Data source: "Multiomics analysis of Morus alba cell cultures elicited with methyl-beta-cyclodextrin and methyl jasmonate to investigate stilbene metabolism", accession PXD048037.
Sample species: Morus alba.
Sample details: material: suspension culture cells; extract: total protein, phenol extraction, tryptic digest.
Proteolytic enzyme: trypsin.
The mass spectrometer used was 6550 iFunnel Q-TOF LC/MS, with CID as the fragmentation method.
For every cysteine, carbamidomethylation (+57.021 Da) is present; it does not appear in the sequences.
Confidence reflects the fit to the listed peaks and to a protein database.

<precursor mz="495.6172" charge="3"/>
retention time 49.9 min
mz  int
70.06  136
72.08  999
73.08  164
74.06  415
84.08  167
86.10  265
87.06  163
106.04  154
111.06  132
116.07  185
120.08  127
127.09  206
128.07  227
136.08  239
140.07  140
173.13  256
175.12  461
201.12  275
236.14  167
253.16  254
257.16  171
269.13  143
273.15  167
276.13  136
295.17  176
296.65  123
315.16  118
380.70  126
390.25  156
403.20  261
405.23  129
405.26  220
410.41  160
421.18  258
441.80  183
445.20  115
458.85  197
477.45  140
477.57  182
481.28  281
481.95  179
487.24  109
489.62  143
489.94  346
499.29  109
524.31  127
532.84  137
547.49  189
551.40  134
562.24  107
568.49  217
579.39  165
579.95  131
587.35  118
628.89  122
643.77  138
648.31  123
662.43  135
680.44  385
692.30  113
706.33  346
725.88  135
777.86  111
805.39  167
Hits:
* IRPVLTVNK(carb)MDR (weak)
Precursor neutral mass: 1483.830 Da
Marked peaks: Imm-V 72.08; y1 175.12; Imm-T 74.06; b6 680.44; parent-NH3+++ 489.94; y5 706.33; Imm-L/I 86.10; y6++ 403.20; y3 421.18; b2-NH3 253.16; b2-NH3++ 127.09; y6 805.39; Imm-N 87.06; b7++ 390.25; parent-H2O+++ 489.62; b9++ 532.84; Imm-P 70.06; b6-H2O 662.43; y4++ 296.65